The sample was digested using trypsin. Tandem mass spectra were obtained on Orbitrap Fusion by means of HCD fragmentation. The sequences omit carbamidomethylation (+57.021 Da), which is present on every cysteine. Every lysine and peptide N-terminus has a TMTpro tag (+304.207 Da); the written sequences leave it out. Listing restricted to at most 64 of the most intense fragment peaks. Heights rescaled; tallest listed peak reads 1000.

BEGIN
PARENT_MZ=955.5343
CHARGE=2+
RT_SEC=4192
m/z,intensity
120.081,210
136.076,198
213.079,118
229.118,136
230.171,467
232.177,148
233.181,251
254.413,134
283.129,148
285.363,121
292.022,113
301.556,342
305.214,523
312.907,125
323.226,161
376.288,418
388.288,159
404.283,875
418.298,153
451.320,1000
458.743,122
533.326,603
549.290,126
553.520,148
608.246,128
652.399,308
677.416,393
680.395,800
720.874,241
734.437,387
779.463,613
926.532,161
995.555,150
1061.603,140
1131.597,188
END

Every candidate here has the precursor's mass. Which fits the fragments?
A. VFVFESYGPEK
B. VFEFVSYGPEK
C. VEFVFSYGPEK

Choose C, VEFVFSYGPEK.

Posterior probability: 99%
Peak annotations: 120.081 = immonium F, 136.076 = immonium Y, 305.214 = whole tag, 376.288 = a1, 404.283 = b1, 451.320 = y1, 533.326 = b2, 652.399 = a3, 677.416 = y3, 680.395 = b3, 734.437 = y4, 779.463 = b4, 926.532 = b5, 995.555 = b6-H2O, 1131.597 = y7